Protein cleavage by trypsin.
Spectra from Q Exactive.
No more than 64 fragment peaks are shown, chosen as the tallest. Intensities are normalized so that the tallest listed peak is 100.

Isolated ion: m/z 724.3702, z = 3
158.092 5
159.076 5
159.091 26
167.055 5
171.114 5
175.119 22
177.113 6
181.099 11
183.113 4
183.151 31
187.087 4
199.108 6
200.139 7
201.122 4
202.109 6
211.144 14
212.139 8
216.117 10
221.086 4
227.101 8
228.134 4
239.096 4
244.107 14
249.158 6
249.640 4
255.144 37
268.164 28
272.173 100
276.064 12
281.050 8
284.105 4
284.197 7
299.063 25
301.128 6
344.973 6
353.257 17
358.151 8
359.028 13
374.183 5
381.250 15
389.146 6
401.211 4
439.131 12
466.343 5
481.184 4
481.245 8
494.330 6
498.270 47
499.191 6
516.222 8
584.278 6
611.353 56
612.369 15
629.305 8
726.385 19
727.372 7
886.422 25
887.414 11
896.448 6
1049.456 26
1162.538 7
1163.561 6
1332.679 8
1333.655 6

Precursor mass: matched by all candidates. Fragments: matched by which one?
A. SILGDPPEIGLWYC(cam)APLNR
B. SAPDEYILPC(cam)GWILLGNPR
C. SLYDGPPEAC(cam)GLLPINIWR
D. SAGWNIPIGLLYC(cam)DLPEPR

D: SAGWNIPIGLLYC(cam)DLPEPR. The b and y ions that match come to 2 for A, 3 for B, 2 for C and 15 for D.

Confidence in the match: confident
Fragment annotation: y2 (272.17) | y5 (611.35) | y4 (498.27) | y2-NH3 (255.14) | internal-IP-CO (183.15) | internal-PIG (268.16) | imm W (159.09) | y8 (1049.46) | y7 (886.42) | y1 (175.12) | y6 (726.39) | internal-IPIG (381.25) | internal-GW (244.11) | internal-IP (211.14) | internal-C(cam)D (276.06) | internal-YC(cam)D (439.13) | internal-GWN (358.15) | b6 (629.31) | y11 (1332.68) | b5 (516.22) | internal-PE (227.10) | y4-NH3 (481.25) | internal-NI-CO (200.14) | internal-IGL (284.20) | y9 (1162.54) | b5-NH3 (499.19) | internal-PE-CO (199.11) | b9 (896.45) | internal-WN (301.13) | internal-IG (171.11) | y1-NH3 (158.09) | b2 (159.08) | y4^2 (249.64) | internal-NI (228.13) | y3 (401.21)